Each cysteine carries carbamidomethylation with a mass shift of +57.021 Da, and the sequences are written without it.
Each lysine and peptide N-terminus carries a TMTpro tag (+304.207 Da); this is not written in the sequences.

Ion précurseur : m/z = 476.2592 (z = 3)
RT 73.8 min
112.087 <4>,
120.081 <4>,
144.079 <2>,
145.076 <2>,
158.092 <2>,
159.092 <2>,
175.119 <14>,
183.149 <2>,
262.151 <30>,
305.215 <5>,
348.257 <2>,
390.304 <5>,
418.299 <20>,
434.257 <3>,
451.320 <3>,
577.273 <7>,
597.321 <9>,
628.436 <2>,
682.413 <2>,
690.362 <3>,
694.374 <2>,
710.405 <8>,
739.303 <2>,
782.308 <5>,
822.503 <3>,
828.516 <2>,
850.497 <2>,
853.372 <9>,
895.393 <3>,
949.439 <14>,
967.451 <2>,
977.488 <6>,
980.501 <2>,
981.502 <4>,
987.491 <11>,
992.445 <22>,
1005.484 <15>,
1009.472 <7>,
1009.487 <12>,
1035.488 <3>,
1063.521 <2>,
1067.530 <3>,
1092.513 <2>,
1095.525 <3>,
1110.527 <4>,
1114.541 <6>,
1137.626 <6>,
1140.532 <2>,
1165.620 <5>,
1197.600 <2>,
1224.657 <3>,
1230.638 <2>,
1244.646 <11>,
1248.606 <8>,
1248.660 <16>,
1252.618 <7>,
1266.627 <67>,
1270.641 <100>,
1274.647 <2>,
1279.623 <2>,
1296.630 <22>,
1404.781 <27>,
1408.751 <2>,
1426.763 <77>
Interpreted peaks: 112.087 is imm. R-NH3; 158.092 is y1-NH3; 159.092 is imm. W; 175.119 is y1; 262.151 is y2; 305.215 is whole tag; 390.304 is a1; 418.299 is b1; 577.273 is y4; 628.436 is b3; 782.308 is y6-NH3; 822.503 is a5; 850.497 is b5; 895.393 is y7-NH3; 992.445 is y8-NH3; 1009.472 is y8; 1137.626 is a7; 1165.620 is b7; 1426.763 is parent
Assignment: IPLAEWESR with a sodium ion in place of a proton (+21.982 Da) (unlocalised)
Assignment confidence: 90%
Taxon: Rattus norvegicus | Precursor neutral mass: 1425.756 Da

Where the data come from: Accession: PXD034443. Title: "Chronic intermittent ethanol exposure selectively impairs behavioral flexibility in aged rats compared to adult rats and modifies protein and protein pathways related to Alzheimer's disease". Sample: Rattus norvegicus. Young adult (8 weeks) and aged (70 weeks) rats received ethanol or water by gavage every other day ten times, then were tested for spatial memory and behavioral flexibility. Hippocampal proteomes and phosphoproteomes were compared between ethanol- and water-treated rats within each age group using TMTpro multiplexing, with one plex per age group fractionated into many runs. Recorded for this sample: material: hippocampus; time: aged (70 weeks old at start); tmt mix: ethanol gavage and water gavage rats; fraction: 4. Digestion: trypsin. Acquisition instrument: Q Exactive HF.